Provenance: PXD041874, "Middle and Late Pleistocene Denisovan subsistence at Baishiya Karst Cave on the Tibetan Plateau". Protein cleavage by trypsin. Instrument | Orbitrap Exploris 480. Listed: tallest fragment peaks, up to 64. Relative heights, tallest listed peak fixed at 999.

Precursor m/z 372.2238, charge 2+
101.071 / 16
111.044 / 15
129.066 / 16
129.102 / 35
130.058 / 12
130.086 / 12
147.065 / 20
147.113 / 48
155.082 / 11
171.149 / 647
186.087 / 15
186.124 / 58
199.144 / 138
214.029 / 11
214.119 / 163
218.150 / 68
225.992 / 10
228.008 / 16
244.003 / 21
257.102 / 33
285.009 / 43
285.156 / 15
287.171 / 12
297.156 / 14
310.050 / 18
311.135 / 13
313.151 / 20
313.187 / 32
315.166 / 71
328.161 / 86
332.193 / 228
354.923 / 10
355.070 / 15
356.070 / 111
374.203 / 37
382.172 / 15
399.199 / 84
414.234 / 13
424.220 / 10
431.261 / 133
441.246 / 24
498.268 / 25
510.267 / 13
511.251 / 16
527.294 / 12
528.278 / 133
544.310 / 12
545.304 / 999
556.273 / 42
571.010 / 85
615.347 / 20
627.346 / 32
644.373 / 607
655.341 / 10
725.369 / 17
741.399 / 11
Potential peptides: {"VVNVNAK": "99%"}
Modified residues: none
Formula: C32H58N10O10
Calculated mass: 742.4337 Da
Precursor error: -0.9 ppm
Explained intensity: 82%
Precursor neutral mass: 742.433 Da
Residues whose order the peaks leave open: none
Peak labels: y1-H2O+ = 129.102, y1-NH3+ = 130.086, y1+ = 147.113, a2+ = 171.149, internal-NA = 186.087, internal-VN-CO = 186.124, b2+ = 199.144, internal-VN = 214.119, y2+ = 218.150, internal-VNA = 285.156, b3+ = 313.187, y3-NH3+ = 315.166, internal-NVN = 328.161, y3+ = 332.193, internal-NVNA = 399.199, y4-NH3+ = 414.234, y4+ = 431.261, y5-NH3+ = 528.278, y5+ = 545.304, y6-NH3+ = 627.346, y6+ = 644.373